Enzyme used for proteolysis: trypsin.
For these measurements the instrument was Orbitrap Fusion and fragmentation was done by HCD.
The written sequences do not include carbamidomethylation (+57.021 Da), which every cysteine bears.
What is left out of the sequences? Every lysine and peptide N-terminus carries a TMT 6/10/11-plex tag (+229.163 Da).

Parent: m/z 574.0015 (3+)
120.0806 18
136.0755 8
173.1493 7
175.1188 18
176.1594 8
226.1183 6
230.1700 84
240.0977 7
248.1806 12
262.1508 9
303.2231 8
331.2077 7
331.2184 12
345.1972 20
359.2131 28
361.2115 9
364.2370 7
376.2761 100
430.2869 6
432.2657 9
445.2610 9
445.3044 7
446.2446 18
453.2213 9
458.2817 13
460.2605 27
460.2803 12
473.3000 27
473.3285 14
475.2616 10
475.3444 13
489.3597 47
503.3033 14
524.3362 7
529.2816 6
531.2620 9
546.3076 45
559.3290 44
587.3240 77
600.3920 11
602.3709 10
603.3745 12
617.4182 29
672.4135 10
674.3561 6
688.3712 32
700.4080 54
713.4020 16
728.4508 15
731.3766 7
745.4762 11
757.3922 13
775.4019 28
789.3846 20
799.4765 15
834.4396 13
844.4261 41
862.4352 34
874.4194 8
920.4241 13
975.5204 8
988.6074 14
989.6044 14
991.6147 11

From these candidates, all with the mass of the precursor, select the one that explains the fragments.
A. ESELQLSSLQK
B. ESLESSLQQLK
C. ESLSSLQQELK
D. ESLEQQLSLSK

Choice B, ESLESSLQQLK. Ion matches (b and y): 5 for A, 12 for B, 5 for C and 5 for D.

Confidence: 0.99
Labelled peaks: 376.2761 is y_1 | 230.1700 is cleaved tag | 489.3597 is y_2 | 559.3290 is b_3 | 844.4261 is b_6-18 | 862.4352 is b_6 | 688.3712 is b_4 | 617.4182 is y_3 | 359.2131 is b_1 | 775.4019 is b_5 | 473.3000 is y_6^2 | 446.2446 is b_2 | 728.4508 is y_4-17 | 834.4396 is a_6 | 757.3922 is b_5-18 | 331.2184 is a_1 | 600.3920 is y_3-17 | 745.4762 is y_4 | 975.5204 is b_7